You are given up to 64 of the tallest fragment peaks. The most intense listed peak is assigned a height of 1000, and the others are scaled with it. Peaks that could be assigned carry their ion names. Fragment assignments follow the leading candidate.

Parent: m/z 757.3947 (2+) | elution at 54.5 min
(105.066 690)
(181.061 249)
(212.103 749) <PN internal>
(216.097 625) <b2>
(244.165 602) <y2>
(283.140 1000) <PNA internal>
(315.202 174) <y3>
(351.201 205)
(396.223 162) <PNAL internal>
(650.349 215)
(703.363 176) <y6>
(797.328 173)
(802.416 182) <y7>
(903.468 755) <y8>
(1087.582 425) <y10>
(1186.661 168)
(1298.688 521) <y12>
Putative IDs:
  SQPNALTVMAWAPK (prob. 99%)
Mods: none; Monoisotopic mass: 1512.7759 Da; Precursor mass error: -0.7 ppm; Share of listed intensity explained: 76%; Bonds covered: 7 of 13; Protein: Fructose-1,6-bisphosphatase (glpX, A0A0H3C840); Taxon: Caulobacter vibrioides; Precursor neutral mass: 1512.775 Da; Residues the ladder does not order: S1-Q2, P3-N4, A5-L6, M9-W11, P13-K14

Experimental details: Organism of origin: Caulobacter vibrioides. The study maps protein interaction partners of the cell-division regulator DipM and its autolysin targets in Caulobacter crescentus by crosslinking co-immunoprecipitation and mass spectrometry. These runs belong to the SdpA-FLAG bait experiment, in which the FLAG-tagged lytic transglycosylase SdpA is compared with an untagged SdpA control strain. Recorded for this sample: strain: NA1000 derivative; material: cells; extract: anti-FLAG co-immunoprecipitation after formaldehyde crosslinking. Protein digestion was performed with trypsin. Instrument used: Q Exactive Plus. Fragmentation used: HCD.